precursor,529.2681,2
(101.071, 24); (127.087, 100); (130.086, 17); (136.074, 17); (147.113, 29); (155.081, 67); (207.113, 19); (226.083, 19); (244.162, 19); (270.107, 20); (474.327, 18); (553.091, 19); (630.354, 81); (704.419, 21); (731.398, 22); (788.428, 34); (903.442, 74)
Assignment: GPDGTGVEIGR (confidence 85%); alternatively something unlisted (confidence 15%)
Mods: none
Elemental formula: C43H72N14O17
Share of listed intensity explained: 66%
Bond coverage: 4 of 10
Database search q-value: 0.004
Measured neutral mass: 1056.522 Da
Order taken from the database: G1-P2, G6-R11
Ions assigned: {"127.087": "a2", "155.081": "b2", "270.107": "b3", "630.354": "y6", "731.398": "y7", "788.428": "y8", "903.442": "y9"}

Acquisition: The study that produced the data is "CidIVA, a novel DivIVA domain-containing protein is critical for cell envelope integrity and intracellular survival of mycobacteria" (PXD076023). The study examines the function of DivIVA-domain proteins of Mycobacterium smegmatis, here the interaction partners of Msm5083 in lipid biogenesis. Anti-FLAG immunoprecipitates from a strain expressing 3XFLAG-tagged Msm5083 and from a control strain carrying the empty 3XFLAG vector, both grown 12 h, were compared in four biological replicates each. Recorded for this sample: organism: Mycobacterium smegmatis; material: cell lysate immunoprecipitate; treatment: anti-FLAG pull-down; time: 12 h growth. Proteolysis: trypsin. Measured on orbitrap (HCD).